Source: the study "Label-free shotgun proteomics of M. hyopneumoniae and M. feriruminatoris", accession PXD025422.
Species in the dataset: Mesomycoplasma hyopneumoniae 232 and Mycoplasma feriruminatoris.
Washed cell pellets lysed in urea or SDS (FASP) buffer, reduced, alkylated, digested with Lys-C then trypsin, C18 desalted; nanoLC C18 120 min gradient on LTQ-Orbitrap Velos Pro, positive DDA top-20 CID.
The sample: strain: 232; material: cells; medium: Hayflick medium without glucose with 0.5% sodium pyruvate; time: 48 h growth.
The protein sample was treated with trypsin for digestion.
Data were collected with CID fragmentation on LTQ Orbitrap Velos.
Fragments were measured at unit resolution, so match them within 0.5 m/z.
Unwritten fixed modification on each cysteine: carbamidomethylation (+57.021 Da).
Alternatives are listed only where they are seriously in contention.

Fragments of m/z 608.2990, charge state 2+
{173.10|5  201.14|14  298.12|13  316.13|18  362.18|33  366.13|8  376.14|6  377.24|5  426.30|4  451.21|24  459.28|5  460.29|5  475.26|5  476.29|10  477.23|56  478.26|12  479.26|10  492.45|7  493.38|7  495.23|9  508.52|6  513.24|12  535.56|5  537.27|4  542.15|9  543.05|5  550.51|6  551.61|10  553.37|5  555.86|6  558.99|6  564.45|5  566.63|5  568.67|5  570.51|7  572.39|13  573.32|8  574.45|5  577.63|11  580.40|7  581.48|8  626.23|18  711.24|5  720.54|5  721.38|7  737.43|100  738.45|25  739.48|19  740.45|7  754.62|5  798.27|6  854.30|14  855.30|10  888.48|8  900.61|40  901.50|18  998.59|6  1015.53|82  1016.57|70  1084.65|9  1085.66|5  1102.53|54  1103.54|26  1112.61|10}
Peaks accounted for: 362.18 y3 | 477.23 y4 | 737.43 y6 | 900.61 y7 | 1015.53 y8 | 1102.53 y9 | 201.14 b2 | 316.13 b3 | 479.26 b4 | 626.23 b5 | 854.30 b7 | 459.28 y4-H2O | 572.39 y5-H2O | 298.12 b3-H2O | 721.38 b6-H2O | 173.10 a2 | 451.21 a4 | 478.26 y4 13C | 738.45 y6 13C | 901.50 y7 13C | 1103.54 y9 13C
Likeliest peptide: ISDYFLDSQK
Certainty: 99%
Modifications: none | Theoretical neutral mass: 1214.5819 Da | Precursor error: +1.3 ppm | Bond coverage: 7 of 9 | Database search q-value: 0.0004 | Precursor neutral mass: 1214.583 Da | Cleavage: one end was not made by the enzyme | Order taken from the database: S8-K10